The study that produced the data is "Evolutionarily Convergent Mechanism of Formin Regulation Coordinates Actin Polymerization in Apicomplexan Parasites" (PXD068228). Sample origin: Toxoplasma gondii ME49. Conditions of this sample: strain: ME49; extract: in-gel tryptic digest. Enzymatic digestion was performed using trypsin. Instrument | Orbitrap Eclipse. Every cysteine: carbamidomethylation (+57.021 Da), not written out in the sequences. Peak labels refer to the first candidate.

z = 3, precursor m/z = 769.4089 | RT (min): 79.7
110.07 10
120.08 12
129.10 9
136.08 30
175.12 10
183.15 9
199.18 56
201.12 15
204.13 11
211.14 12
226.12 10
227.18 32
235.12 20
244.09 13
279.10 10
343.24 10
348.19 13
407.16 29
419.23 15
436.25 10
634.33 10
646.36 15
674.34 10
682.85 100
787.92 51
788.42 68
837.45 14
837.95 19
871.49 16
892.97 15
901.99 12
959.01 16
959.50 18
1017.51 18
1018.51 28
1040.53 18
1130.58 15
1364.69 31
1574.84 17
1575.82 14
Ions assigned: 204.13 -> y2 +GK | 348.19 -> y4 +GS | 419.23 -> y5 +A | 646.36 -> y8 +GAV | 1017.51 -> y11 +QNE | 1130.58 -> y12 +L | 634.33 -> y13²⁺ +H | 1364.69 -> y14 +P | 682.85 -> y14²⁺ | 1574.84 -> y16 +PL | 787.92 -> y16²⁺ | 837.45 -> y17²⁺ +V | 959.01 -> y19²⁺ +DQ | 1040.53 -> y20²⁺ +Y | 227.18 -> b2 +LL | 129.10 -> y1-H2O | 674.34 -> y14-NH3²⁺ | 892.97 -> y18-NH3²⁺ | 199.18 -> a2 | 183.15 -> internal PL-CO | 211.14 -> internal PL | 235.12 -> internal PH | 244.09 -> internal DQ | 279.10 -> internal YD | 407.16 -> internal YDQ | 110.07 -> H immonium | 136.08 -> Y immonium | 788.42 -> y16²⁺+i | 837.95 -> y17²⁺+i
Possible identities:
1. LLYDQVPLPHLQNEGAVAGSGK (0.99)
PTMs: none; Formula: C103H164N28O32; Explained intensity: 81%; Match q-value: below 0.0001; Taxon: Toxoplasma gondii; Neutral mass: 2305.205 Da